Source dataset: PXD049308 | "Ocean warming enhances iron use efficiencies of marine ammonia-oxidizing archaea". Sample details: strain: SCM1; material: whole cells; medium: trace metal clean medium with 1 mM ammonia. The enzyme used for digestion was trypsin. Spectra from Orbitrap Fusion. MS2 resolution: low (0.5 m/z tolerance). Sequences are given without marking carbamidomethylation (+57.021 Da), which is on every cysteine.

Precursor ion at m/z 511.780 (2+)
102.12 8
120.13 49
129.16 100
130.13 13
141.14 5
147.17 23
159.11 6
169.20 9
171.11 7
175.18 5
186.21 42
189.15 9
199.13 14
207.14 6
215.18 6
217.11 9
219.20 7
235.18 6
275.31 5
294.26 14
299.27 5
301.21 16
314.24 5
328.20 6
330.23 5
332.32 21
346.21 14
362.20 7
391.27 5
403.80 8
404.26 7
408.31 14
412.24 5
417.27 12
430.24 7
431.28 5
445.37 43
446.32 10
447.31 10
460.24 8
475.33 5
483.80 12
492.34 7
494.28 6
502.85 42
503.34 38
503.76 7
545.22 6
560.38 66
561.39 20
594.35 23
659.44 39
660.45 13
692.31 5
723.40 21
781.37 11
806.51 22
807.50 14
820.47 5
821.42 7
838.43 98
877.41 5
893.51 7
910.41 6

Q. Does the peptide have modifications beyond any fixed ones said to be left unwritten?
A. Negative.

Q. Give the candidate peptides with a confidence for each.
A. ESFVDIGKK
Reliability: secure, 99%
Next best: -

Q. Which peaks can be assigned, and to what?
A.
ion	m/z
a1	102.12
imm(F)	120.13
y1-H2O	129.16
y1	147.17
a2	189.15
b2-H2O	199.13
b2	217.11
y2	275.31
y3-H2O	314.24
y6^2+	330.23
y3	332.32
b3-H2O	346.21
y7^2+	403.80
y4	445.37
y4 13C	446.32
y8^2+	447.31
precursor-H2O^2+	502.85
y5	560.38
y5 13C	561.39
y6	659.44
y6 13C	660.45
y7	806.51
y7 13C	807.50
y8	893.51